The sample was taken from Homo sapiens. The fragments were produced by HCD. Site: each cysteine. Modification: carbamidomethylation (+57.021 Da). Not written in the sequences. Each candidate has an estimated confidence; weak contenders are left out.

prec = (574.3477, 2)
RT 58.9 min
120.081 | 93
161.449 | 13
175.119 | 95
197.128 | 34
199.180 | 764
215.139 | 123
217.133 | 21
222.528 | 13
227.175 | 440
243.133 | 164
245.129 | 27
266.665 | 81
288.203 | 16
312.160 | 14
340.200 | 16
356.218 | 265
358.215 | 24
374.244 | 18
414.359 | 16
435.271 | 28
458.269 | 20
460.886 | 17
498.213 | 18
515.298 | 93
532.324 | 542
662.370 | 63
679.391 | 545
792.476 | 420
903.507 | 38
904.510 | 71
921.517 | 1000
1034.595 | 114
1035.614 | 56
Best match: LLEIFPFLR
Reliability: almost certain, 99%
Next best: none
Modified residues: none
Formula: C58H90N12O12
Error: +0.6 ppm
Matched intensity: 94%
Cleavages seen: 8 of 8
Precursor neutral mass: 1146.681 Da
Order not shown by the fragments: none
Annotation: 921.517 is y7; 199.180 is a2; 679.391 is y5; 532.324 is y4; 227.175 is b2; 792.476 is y6; 356.218 is b3; 243.133 is internal LE; 215.139 is internal LE-CO; 1034.595 is y8; 175.119 is y1; 515.298 is y4-NH3; 120.081 is Imm-F; 266.665 is y4²⁺; 662.370 is y5-NH3; 903.507 is y7-H2O; 435.271 is y3; 245.129 is internal FP; 358.215 is internal IFP; 217.133 is internal FP-CO; 288.203 is y2; 340.200 is y5²⁺